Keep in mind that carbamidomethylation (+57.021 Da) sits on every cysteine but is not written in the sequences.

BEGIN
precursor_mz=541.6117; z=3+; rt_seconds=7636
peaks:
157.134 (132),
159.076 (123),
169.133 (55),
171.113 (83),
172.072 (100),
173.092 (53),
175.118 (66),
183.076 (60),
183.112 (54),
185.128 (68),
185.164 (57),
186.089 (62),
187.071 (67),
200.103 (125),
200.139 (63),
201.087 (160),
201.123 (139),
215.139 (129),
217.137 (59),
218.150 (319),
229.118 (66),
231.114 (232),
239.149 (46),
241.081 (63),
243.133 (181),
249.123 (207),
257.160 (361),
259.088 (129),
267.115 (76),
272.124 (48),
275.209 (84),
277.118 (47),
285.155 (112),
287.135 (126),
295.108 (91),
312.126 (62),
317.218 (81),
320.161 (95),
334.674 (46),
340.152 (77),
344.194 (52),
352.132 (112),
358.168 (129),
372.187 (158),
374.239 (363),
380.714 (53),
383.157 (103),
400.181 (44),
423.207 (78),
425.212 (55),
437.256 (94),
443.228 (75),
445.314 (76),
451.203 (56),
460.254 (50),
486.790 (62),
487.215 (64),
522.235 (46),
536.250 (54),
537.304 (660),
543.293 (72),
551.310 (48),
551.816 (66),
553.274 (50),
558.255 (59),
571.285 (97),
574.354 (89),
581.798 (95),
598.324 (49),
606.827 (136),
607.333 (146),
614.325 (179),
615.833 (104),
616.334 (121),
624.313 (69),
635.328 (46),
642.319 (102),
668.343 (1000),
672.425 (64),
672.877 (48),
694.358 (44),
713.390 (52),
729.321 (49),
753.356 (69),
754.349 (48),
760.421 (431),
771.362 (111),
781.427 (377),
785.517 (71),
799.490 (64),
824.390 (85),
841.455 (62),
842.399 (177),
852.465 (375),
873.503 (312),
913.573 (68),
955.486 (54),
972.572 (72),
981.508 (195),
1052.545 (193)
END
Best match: GGGISAQAEAIMYGVAK
Confidence in the match: 99%
Could also be: none found
Molecular formula: C70H115N19O23S
Mass error: -0.1 ppm
Intensity explained: 58%
Bonds covered: 13 of 16
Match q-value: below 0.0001
Source protein: Small ribosomal subunit protein uS9 (rpsI, O67723)
Position in protein: 86-102
Neutral mass: 1621.813 Da
Order not fixed by the main ion series: A16-K17
Fragment assignments:
internal AI-CO	157.13
internal SA	159.08
internal GI	171.11
b(3)	172.07
internal AE-CO	173.09
internal AE-H2O	183.08
internal AI	185.13
internal AQ	200.10
y(2)-H2O	200.14
internal AE	201.09
y(2)-NH3	201.12
y(2)	218.15
a(4)	257.16
internal AEA	272.12
b(4)	285.16
internal SAQ	287.14
y(3)	317.22
internal YGV	320.16
y(6)++	334.67
a(5)	344.19
internal MYG	352.13
b(5)	372.19
y(4)	374.24
internal AQAE	400.18
b(6)-H2O	425.21
b(6)	443.23
internal MYGV	451.20
y(5)	537.30
b(7)-H2O	553.27
b(7)	571.29
y(11)-H2O++	581.80
a(8)	614.33
b(8)-H2O	624.31
b(8)	642.32
y(6)	668.34
b(9)-H2O	753.36
b(9)	771.36
y(7)	781.43
b(10)-H2O	824.39
b(10)	842.40
y(8)	852.47
b(11)	955.49
y(9)	981.51
y(10)	1052.55

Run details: Species of origin: Aquifex aeolicus. Experimental condition: strain: VF5; material: cells; medium: SME mineral medium with thiosulfate under H2/CO2; time: late exponential phase; extract: total protein extract (5% SDS), S-Trap digestion. Digestion was done with trypsin. Note that the data were acquired on Q Exactive with HCD fragmentation.